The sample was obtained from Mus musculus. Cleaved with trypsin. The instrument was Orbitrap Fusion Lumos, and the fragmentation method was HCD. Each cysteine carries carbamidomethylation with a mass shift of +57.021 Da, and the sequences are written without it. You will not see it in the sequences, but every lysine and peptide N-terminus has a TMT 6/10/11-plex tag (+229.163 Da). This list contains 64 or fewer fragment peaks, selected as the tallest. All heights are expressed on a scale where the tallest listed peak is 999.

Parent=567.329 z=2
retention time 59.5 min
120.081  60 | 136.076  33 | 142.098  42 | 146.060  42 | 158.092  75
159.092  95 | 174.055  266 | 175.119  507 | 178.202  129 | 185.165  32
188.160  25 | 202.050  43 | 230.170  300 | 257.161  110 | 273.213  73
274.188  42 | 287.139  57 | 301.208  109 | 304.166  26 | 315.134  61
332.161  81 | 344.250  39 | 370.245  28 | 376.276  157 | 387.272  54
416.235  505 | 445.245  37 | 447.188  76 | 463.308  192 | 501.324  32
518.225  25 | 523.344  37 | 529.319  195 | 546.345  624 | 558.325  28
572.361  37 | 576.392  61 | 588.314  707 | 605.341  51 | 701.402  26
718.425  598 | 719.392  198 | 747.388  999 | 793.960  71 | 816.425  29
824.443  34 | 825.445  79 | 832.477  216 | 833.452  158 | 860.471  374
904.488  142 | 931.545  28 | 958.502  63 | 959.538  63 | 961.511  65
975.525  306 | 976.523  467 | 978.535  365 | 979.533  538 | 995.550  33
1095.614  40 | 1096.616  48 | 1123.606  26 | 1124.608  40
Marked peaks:
175.119 → y(1)
274.188 → y(2)
387.272 → y(3)
605.341 → y(4)
718.425 → y(5)
833.452 → y(6)
301.208 → b(1)
416.235 → b(2)
529.319 → b(3)
747.388 → b(4)
860.471 → b(5)
959.538 → b(6)
158.092 → y(1)-NH3
257.161 → y(2)-NH3
370.245 → y(3)-NH3
588.314 → y(4)-NH3
701.402 → y(5)-NH3
816.425 → y(6)-NH3
273.213 → a(1)
501.324 → a(3)
719.392 → a(4)
832.477 → a(5)
931.545 → a(6)
558.325 → parent-H2O++
304.166 → int IW[Dioxidation]-CO
332.161 → int IW[Dioxidation]
445.245 → int IW[Dioxidation]L
447.188 → int DIW[Dioxidation]
159.092 → imm. W
230.170 → intact tag
Top candidate: ADIW[Dioxidation]LVR
Estimated confidence: probable, 90%
Elemental formula: C49[13C]4H85N12[15N]O14; Theoretical neutral mass: 1132.6443 Da; Explained intensity: 58%; Backbone bonds with an ion: 6 of 6; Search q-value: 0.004; Source protein: UDP-glucuronosyltransferase (Ugt2b1, Q8R084); Organism: Mus musculus; Neutral mass: 1132.643 Da; Residues the ladder does not order: none